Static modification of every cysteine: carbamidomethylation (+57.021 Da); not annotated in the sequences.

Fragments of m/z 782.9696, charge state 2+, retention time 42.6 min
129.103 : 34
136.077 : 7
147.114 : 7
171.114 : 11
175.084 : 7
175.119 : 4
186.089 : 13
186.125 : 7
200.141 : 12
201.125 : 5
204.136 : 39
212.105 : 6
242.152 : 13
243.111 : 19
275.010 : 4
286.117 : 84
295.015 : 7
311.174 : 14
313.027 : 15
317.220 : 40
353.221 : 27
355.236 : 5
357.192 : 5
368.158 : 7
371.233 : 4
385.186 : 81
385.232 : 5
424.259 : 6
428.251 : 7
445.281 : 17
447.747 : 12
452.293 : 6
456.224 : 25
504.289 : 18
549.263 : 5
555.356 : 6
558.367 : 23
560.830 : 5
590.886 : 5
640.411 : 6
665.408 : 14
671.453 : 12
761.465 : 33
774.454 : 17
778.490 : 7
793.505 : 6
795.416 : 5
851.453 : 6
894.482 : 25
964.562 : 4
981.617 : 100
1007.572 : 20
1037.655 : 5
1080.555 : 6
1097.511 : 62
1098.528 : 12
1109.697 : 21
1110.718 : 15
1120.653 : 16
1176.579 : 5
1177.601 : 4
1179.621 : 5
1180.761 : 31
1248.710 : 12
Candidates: {"[+43.0058]-GGQVAKPNVILQIGK": "confident"}
Formula: C69H121N21O20 | Precursor error: +9.6 ppm | Intensity explained: 72% | Cleavages seen: 11 of 14 | Protein: Activity-regulated cytoskeleton-associated protein (ARC, Q7LC44) | Position in protein: 19-33 | Taxon: Homo sapiens
Labelled peaks:
129.103 : 34 (y1-H2O)
136.077 : 7 (n/a)
147.114 : 7 (y1)
171.114 : 11 (internal-VA)
175.084 : 7 (n/a)
175.119 : 4 (n/a)
186.089 : 13 (internal-GQ)
186.125 : 7 (y2-H2O)
200.141 : 12 (internal-AK)
201.125 : 5 (n/a)
204.136 : 39 (y2)
212.105 : 6 (internal-PN)
242.152 : 13 (internal-LQ)
243.111 : 19 (n/a)
275.010 : 4 (n/a)
286.117 : 84 (b3)
295.015 : 7 (n/a)
311.174 : 14 (internal-PNV)
313.027 : 15 (n/a)
317.220 : 40 (y3)
353.221 : 27 (n/a)
355.236 : 5 (internal-ILQ)
357.192 : 5 (a4)
368.158 : 7 (b4-NH3)
371.233 : 4 (n/a)
385.186 : 81 (b4)
385.232 : 5 (n/a)
424.259 : 6 (internal-PNVI)
428.251 : 7 (y4-NH3)
445.281 : 17 (y4)
447.747 : 12 (b9^2)
452.293 : 6 (n/a)
456.224 : 25 (b5)
504.289 : 18 (b10^2)
549.263 : 5 (n/a)
555.356 : 6 (y10^2)
558.367 : 23 (y5)
560.830 : 5 (b11^2)
590.886 : 5 (y11^2)
640.411 : 6 (y12^2)
665.408 : 14 (n/a)
671.453 : 12 (y6)
761.465 : 33 (n/a)
774.454 : 17 (precursor-NH3^2)
778.490 : 7 (n/a)
793.505 : 6 (n/a)
795.416 : 5 (b8)
851.453 : 6 (n/a)
894.482 : 25 (b9)
964.562 : 4 (n/a)
981.617 : 100 (y9)
1007.572 : 20 (b10)
1037.655 : 5 (n/a)
1080.555 : 6 (n/a)
1097.511 : 62 (n/a)
1098.528 : 12 (n/a)
1109.697 : 21 (y10)
1110.718 : 15 (n/a)
1120.653 : 16 (b11)
1176.579 : 5 (n/a)
1177.601 : 4 (n/a)
1179.621 : 5 (n/a)
1180.761 : 31 (y11)
1248.710 : 12 (b12)

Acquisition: The sample is from Homo sapiens. Cleavage enzyme: trypsin. Fragmentation used: HCD.